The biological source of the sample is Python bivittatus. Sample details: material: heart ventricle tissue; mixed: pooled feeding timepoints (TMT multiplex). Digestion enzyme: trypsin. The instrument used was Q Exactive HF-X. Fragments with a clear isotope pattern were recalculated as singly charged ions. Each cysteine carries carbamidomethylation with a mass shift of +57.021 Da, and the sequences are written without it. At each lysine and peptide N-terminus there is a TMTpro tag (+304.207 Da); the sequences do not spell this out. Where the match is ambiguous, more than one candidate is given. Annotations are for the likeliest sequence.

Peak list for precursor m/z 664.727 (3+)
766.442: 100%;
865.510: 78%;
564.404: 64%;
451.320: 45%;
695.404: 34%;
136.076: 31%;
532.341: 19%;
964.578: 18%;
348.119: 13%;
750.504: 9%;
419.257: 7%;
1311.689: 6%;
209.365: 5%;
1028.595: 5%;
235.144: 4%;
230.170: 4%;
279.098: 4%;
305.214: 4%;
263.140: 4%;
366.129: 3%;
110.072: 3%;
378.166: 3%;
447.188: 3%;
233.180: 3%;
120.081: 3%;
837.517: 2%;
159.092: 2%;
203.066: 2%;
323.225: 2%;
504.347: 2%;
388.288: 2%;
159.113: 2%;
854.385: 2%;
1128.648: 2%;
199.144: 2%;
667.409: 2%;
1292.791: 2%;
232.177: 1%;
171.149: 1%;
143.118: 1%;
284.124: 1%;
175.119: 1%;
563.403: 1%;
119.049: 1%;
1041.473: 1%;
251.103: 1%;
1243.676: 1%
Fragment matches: immonium Y (136.076), VV-CO internal (171.149), VV internal (199.144), DS internal (203.066), VY-CO internal (235.144), YD-CO internal (251.103), VY internal (263.140), YD internal (279.098), tag ion (305.214), YDS-H2O internal (348.119), YDS internal (366.129), VYD internal (378.166), b1 (419.257), y1 (451.320), a2 (504.347), b2 (532.341), y2 (564.404), a3 (667.409), b3 (695.404), y4 (750.504), b4 (766.442), a5 (837.517), b5 (865.510), b6 (964.578), y6 (1028.595), b9-H2O (1311.689)
Best candidate: NIYAVVYDSVLK
Posterior probability: 99%
Modifications: only the fixed ones | Formula: C81[13C]14H152N16[15N]4O25 | Intensity explained: 91% | Cleavages seen: 9 of 11 | Stretches of unproven order: Y7-D8, S9-V10